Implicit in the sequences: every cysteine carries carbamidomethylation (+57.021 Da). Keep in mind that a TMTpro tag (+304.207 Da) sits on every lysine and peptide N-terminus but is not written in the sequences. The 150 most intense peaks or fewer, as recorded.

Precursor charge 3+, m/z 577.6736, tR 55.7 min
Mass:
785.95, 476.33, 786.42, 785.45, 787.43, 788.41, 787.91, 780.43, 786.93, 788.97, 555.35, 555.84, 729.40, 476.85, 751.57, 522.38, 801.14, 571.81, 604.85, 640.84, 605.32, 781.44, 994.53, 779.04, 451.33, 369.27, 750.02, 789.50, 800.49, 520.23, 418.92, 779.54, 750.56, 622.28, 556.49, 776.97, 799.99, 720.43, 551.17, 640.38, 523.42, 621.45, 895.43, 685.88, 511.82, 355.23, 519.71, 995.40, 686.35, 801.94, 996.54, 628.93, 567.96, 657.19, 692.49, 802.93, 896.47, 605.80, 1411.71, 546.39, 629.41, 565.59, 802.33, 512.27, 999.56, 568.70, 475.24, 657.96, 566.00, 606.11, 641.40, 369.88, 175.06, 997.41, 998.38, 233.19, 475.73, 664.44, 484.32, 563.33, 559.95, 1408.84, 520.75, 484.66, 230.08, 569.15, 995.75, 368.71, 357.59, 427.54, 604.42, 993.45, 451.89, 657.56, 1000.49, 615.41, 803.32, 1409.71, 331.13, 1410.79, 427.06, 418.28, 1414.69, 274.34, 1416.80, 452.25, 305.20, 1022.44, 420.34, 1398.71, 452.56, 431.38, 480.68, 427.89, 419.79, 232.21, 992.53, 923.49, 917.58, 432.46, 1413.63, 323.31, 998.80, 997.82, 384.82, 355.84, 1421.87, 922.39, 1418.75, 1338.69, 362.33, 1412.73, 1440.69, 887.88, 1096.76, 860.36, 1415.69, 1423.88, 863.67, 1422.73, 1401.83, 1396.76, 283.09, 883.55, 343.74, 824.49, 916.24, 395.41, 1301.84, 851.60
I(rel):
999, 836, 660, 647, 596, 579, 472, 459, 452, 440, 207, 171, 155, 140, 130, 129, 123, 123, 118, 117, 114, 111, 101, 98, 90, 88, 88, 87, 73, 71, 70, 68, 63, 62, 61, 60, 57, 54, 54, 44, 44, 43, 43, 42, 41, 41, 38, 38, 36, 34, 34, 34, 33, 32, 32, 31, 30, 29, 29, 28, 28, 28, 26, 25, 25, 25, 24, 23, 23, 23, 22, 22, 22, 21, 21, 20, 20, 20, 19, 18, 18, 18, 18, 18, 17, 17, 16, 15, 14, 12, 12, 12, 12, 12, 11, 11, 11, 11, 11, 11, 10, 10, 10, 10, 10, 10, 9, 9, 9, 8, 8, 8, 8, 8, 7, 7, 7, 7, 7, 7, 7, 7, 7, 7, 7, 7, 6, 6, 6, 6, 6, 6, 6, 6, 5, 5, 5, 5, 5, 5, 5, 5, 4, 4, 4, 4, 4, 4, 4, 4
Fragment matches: 175.06 y1, 475.24 y5, 622.28 y6, 355.23 y7^2+, 780.43 y8, 895.43 y9, 994.53 y10, 369.27 b1^2+, 418.92 b2^2+, 476.33 b3^2+, 511.82 b4^2+, 555.35 b5^2+, 628.93 b6^2+, 685.88 b8^2+, 729.40 b9^2+, 779.04 b10^2+, 605.32 y6-NH3, 571.81 p-H2O^3+, 781.44 y8 isotope, 896.47 y9 isotope, 995.40 y10 isotope
Proposed peptide: KVDASFGGSVR
Probability: 99%
Alternatives: none
Modifications: only the fixed ones; Calculated mass: 1729.9972 Da; Error: +1.0 ppm; Matched intensity: 25%; Cleavages seen: 9 of 10; Neutral mass: 1729.999 Da; Stretches of unproven order: none

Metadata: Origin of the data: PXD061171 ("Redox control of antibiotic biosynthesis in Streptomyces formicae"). The material is from Streptomyces formicae. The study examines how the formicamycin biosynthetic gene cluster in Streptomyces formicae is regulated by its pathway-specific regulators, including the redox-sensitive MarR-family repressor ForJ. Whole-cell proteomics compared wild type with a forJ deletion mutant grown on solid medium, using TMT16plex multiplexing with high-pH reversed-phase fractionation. Sample conditions: material: whole-cell biomass; medium: SFM agar; time: 5 days growth. The protein sample was treated with trypsin for digestion. These are CID spectra acquired on Orbitrap Eclipse. Fragments were measured at unit resolution, so match them within 0.5 m/z.